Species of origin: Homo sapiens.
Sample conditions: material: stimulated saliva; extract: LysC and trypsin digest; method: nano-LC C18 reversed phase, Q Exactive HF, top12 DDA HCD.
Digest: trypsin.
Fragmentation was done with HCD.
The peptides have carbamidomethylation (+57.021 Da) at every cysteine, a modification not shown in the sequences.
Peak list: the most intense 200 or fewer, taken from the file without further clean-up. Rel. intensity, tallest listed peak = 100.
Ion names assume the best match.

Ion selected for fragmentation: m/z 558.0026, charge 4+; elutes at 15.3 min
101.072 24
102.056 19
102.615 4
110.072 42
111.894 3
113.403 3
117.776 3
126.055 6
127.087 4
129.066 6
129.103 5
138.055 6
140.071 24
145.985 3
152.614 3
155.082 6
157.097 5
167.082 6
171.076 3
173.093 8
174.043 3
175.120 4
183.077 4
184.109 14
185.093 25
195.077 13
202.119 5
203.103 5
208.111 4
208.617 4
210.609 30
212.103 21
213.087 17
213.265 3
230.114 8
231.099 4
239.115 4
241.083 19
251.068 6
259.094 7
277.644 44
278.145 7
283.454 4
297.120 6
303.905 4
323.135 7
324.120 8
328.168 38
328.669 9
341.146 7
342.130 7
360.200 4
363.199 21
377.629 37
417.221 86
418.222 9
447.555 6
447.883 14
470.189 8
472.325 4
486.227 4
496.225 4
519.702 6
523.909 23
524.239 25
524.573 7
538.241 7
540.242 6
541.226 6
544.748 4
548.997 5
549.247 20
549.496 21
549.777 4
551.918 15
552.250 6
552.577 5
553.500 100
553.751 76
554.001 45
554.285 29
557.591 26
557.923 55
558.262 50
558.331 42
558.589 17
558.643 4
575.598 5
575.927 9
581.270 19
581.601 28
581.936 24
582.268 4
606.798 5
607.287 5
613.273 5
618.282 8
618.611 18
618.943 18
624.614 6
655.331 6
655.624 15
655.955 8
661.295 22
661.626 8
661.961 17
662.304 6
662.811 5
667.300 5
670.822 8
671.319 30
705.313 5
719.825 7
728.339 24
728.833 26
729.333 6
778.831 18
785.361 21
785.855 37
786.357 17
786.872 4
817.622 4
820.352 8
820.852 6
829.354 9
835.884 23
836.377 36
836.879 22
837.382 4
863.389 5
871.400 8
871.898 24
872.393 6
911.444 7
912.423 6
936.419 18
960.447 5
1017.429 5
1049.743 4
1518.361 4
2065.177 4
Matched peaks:
ion	m/z
a(1)	101.072
imm E	102.056
imm H	110.072
internal AT-H2O	155.082
internal AT	173.093
y(1)	175.120
a(2)	202.119
internal TE-CO	203.103
b(2)-H2O	212.103
b(2)-NH3	213.087
b(2)	230.114
internal TE	231.099
internal TH	239.115
y(5)++	277.644
y(5)++ isotope	278.145
y(6)++	328.168
y(6)++ isotope	328.669
b(3)-NH3	341.146
y(3)	360.200
y(4)	417.221
y(4) isotope	418.222
y(12)+++	447.883
b(4)-NH3	470.189
y(13)+++	486.227
y(14)+++	524.239
y(14)+++ isotope	524.573
b(5)-H2O	540.242
b(5)-NH3	541.226
y(10)++	549.777
prec-H2O++++	553.500
prec-NH3++++	553.751
prec-NH3++++ isotope	554.001
y(5)	554.285
y(16)+++	581.601
y(16)+++ isotope	581.936
y(16)+++ 2nd isotope	582.268
y(11)++	607.287
y(17)+++	624.614
y(6)	655.331
y(18)+++	667.300
y(12)++	671.319
y(13)-H2O++	719.825
y(13)++	728.833
y(13)++ isotope	729.333
b(14)-H2O++	778.831
y(14)++	785.855
y(14)++ isotope	786.357
b(15)-H2O++	829.354
y(15)++	836.377
y(15)++ isotope	836.879
y(15)++ 2nd isotope	837.382
y(16)-NH3++	863.389
y(16)++	871.898
y(16)++ isotope	872.393
y(17)++	936.419
Sequences that fit: {"QTQEATNDQN[Deamidated]RGTETHGQGR": 0.45, "QTQEATNDQ[Deamidated]NRGTETHGQGR": 0.30, "QTQEATN[Deamidated]DQNRGTETHGQGR": 0.25}
Protein match: Cornulin (CRNN, Q9UBG3); Species: Homo sapiens; Neutral mass: 2227.981 Da